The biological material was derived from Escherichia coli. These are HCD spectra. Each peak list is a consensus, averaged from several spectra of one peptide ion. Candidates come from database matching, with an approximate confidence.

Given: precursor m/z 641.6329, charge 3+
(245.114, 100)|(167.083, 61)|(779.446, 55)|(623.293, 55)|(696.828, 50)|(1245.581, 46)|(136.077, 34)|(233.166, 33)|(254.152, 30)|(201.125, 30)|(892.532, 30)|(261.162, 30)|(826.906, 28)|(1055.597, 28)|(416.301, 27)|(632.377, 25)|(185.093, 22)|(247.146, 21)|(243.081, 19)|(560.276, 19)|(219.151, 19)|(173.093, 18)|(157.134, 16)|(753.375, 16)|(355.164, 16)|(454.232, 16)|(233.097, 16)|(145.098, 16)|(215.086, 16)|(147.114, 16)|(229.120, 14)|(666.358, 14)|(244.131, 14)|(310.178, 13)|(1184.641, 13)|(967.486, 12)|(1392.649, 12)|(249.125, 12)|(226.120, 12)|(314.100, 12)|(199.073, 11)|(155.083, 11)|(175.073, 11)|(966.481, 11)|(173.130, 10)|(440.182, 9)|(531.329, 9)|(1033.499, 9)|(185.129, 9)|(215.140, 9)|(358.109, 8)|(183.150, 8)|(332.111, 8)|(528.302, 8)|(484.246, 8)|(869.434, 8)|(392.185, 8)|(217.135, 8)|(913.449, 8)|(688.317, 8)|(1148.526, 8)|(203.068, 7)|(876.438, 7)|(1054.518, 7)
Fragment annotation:
y1 +K	147.114
y3 +LR	416.301
y4 +D	531.329
y5 +T	632.377
y6 +F	779.446
y7 +L	892.532
y8 +Y	1055.597
y8²⁺	528.302
y9 +E	1184.641
y10²⁺ +F	666.358
b2-H2O	243.081
b3-H2O	358.109
a2	233.097
internal-DSE-H2O	314.100
internal-DSE	332.111
internal-FEY	440.182
imm Y	136.077
Putative peptide: EMDSEFEYLFTDLRK, probability 75%; else EMDSEFEYIFTDLRK, probability 20%